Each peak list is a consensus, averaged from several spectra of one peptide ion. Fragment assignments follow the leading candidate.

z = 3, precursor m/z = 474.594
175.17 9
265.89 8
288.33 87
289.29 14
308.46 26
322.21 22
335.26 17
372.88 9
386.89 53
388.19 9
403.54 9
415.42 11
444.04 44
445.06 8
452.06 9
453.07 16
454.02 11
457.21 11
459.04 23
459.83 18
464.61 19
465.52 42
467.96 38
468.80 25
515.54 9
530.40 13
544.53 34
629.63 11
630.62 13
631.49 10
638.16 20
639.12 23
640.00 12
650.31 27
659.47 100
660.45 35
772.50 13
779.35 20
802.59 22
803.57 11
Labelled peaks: 175.17 = y1, 265.89 = b2++, 288.33 = y4-H2O++, 322.21 = b3++, 335.26 = y2, 386.89 = b4++, 415.42 = b5++, 530.40 = b2, 544.53 = b7++, 650.31 = y5, 772.50 = b4, 779.35 = y6
Top hit: (+144.10)-K(+144.10)LLEGEEC(+57.02)R (very high)
PTMs: an iTRAQ 4-plex tag on the N-terminus, an iTRAQ 4-plex tag on K1 and carbamidomethylation on C8 | Calculated mass: 1420.7588 Da | Cleavages seen: 6 of 8

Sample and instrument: Source species: Arabidopsis thaliana. Fragmented by CID. Expect fragment mass errors of up to 0.5 m/z.